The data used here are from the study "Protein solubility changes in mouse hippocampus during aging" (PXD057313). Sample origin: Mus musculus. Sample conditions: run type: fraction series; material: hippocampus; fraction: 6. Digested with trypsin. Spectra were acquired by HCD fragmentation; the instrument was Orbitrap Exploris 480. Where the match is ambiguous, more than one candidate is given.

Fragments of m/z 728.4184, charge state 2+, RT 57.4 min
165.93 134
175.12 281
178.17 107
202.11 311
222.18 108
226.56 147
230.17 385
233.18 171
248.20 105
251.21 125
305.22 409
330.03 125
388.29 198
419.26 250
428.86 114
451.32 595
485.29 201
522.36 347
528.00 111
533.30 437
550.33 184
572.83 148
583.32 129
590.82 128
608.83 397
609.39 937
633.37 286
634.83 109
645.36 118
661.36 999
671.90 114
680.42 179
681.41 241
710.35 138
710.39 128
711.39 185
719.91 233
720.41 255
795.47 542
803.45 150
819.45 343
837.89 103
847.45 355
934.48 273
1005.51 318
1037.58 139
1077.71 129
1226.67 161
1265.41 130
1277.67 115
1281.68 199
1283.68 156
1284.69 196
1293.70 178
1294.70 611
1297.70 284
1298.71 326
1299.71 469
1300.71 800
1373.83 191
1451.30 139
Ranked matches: {"[+304.2071]-NNQWSAK[+304.2071]": "near certain"}
Mods: a TMTpro tag on the N-terminus and a TMTpro tag on K7
Calculated monoisotopic mass: 1454.8127 Da
Explained intensity: 42%
Cleavages seen: 6 of 6
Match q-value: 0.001
Neutral mass: 1454.822 Da
Fragment annotation: 305.22 = intact tag, 419.26 = b1, 451.32 = y1, 522.36 = y2, 533.30 = b2, 609.39 = y3, 633.37 = a3, 661.36 = b3, 719.91 = precursor-17^2+, 720.41 = precursor-17^2+ M+1, 795.47 = y4, 819.45 = a4, 847.45 = b4, 934.48 = b5, 1005.51 = b6, 1037.58 = y6